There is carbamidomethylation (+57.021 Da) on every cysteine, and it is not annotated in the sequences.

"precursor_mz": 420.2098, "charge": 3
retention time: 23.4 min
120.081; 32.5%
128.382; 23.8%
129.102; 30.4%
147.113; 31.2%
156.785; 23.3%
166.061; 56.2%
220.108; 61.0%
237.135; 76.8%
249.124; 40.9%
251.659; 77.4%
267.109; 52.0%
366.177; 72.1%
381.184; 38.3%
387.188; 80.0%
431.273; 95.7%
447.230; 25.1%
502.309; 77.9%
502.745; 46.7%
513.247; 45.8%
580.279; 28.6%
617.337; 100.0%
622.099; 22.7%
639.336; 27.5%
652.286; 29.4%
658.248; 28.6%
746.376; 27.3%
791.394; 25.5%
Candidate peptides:
#1 VHEFEDAARGK (99%)
Modified residues: none | Formula: C54H83N17O18 | Theoretical neutral mass: 1257.6102 Da | Mass error: -2.1 ppm | Share of listed intensity explained: 70% | Backbone bonds with an ion: 8 of 10 | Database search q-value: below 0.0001 | From protein: Ankyrin-1-like isoform X1 (LOC113497879, A0A7E5VYS0)
Labelled peaks: Imm-F at 120.081, y1-H2O at 129.102, y1 at 147.113, b2 at 237.135, y5^2+ at 251.659, int(HE) at 267.109, b3 at 366.177, y10^3+ at 387.188, y4 at 431.273, y8^2+ at 447.230, y5 at 502.309, y9-H2O^2+ at 502.745, b4 at 513.247, y10^2+ at 580.279, y6 at 617.337, y7 at 746.376

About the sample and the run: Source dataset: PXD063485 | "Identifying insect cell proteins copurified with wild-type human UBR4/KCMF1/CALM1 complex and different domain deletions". The sample was prepared from Trichoplusia ni. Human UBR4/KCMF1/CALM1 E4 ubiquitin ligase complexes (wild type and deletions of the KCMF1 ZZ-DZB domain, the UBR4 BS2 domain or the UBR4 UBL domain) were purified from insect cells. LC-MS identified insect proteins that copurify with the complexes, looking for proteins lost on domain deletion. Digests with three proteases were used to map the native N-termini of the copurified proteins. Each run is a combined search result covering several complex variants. Proteins were digested with trypsin. Which instrument and fragmentation? Orbitrap Exploris 480 and HCD.